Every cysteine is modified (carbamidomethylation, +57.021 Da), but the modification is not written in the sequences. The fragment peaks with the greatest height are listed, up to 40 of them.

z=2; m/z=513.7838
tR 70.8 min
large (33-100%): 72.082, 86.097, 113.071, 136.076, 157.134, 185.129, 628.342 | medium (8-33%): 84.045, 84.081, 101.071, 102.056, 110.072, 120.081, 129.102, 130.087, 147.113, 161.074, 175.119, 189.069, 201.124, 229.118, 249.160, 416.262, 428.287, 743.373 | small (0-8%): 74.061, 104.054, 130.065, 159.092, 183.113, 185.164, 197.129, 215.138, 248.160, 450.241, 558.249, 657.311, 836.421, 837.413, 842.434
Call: ALVDPDGALR, 0.99
Modifications: none
Measured neutral mass: 1025.553 Da
Residues whose order the peaks leave open: A1-L2, P5-D6, G7-L9
Annotated peaks:
175.119 → y1+
416.262 → y4+
628.342 → y6+
743.373 → y7+
842.434 → y8+
185.129 → b2+
157.134 → a2+
72.082 → immonium V
86.097 → immonium L/I

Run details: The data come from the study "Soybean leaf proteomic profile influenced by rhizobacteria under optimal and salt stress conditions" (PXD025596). Sampled organism(s): Glycine max. Cleavage enzyme: trypsin. The instrument in this experiment was Q Exactive HF.